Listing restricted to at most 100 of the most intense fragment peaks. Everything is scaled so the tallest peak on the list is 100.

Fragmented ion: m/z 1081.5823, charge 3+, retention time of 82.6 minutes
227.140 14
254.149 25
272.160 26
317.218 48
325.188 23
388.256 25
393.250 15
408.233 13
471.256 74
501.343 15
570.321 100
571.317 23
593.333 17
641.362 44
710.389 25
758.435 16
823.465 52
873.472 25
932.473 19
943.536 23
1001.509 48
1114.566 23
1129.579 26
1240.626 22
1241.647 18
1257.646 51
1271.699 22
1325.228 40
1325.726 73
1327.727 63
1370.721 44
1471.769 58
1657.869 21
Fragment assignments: b2-H2O 254.149 | b2 272.160 | y3 317.218 | b3-H2O 325.188 | y4 388.256 | b4 471.256 | y5 501.343 | b5 570.321 | b6 641.362 | b7-H2O 710.389 | y7 758.435 | b8-H2O 823.465 | y8 873.472 | y9 1001.509 | y10 1129.579 | y11-NH3 1240.626 | y11 1257.646 | b12 1271.699 | y12 1370.721 | y13 1471.769
Peptide call: (cam)-LTAQVASLTSELTTLNATIQQQDQELAGLK, 75%
Precursor neutral mass: 3241.725 Da

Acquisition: The sample derives from Homo sapiens. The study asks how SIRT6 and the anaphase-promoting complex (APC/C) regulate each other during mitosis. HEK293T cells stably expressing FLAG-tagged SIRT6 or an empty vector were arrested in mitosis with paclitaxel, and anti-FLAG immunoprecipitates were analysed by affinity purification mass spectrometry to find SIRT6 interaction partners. The sample was digested using trypsin. Instrument used: Q Exactive HF. Fragmentation used: HCD.